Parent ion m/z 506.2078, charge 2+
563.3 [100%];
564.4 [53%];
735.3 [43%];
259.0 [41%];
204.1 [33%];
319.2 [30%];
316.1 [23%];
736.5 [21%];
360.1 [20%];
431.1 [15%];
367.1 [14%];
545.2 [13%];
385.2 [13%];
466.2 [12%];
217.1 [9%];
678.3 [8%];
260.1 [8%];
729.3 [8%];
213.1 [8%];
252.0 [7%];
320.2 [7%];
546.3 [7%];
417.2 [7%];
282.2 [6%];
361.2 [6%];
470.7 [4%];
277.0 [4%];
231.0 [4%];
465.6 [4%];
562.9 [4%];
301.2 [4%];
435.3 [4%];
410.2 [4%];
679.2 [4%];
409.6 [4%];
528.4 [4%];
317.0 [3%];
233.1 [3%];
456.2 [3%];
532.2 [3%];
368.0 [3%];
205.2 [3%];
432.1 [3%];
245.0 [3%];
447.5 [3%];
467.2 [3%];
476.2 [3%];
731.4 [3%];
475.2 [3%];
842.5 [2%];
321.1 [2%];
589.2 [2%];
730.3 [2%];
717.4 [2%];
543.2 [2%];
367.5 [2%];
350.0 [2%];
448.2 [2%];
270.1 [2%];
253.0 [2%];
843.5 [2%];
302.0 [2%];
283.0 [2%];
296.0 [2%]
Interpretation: EM[+15.9949]GDPFDGK (almost certain)
Modified residues: oxidation on M2 | Elemental formula: C42H62N10O17S | Monoisotopic mass: 1010.4015 Da | Bonds covered: 6 of 8 | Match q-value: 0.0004 | Measured neutral mass: 1010.401 Da
Ions assigned: 204.1 (y(2)), 319.2 (y(3)), 466.2 (y(4)), 563.3 (y(5)), 678.3 (y(6)), 735.3 (y(7)), 277.0 (b(2)), 301.2 (y(3)-H2O), 448.2 (y(4)-H2O), 545.2 (y(5)-H2O), 717.4 (y(7)-H2O), 259.0 (b(2)-H2O), 316.1 (b(3)-H2O), 431.1 (b(4)-H2O), 432.1 (b(4)-H2O isotope), 467.2 (y(4) isotope), 679.2 (y(6) isotope), 736.5 (y(7) isotope)

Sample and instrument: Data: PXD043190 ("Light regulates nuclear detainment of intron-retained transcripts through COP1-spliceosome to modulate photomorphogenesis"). Sample from Arabidopsis thaliana. Experimental condition: genotype: DCS5 overexpression (YFP tag); treatment: immunoprecipitation bait DCS5 (YFP tag). The proteins had been digested by trypsin. Tandem mass spectra were obtained on Orbitrap Fusion by means of HCD fragmentation. Fragments were measured at unit resolution, so match them within 0.5 m/z.